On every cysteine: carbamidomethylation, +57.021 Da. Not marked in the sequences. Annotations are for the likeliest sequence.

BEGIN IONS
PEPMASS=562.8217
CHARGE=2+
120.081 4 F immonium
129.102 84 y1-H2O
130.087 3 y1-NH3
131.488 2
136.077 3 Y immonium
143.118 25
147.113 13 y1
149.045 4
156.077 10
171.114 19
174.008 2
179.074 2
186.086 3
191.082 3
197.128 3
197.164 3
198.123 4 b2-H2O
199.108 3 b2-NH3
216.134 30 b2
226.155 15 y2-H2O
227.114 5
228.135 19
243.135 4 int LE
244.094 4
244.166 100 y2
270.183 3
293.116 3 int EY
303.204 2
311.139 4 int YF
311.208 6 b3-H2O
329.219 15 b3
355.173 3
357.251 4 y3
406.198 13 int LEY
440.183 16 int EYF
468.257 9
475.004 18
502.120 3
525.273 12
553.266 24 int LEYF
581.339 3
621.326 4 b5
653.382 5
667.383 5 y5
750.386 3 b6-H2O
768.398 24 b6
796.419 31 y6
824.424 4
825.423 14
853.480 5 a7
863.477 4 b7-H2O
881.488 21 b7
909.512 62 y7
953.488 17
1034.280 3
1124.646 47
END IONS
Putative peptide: SKLEYFIPK [99%]
Mods: none | Molecular formula: C55H85N11O14 | Explained intensity: 67% | Bonds covered: 7 of 8 | Protein's organism: Trichoplusia ni | Neutral mass: 1123.629 Da

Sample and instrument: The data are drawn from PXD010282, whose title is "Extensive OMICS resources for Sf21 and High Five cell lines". Species in the dataset: Spodoptera frugiperda and Trichoplusia ni. Conditions of this sample: strain: High Five; material: cells; extract: tryptic peptides, high pH reversed-phase prefractionated; method: MaxQuant Andromeda peak list, HCD FTMS. Protease: trypsin. Processing: isotope clusters collapsed and converted to charge 1; other peaks left as measured.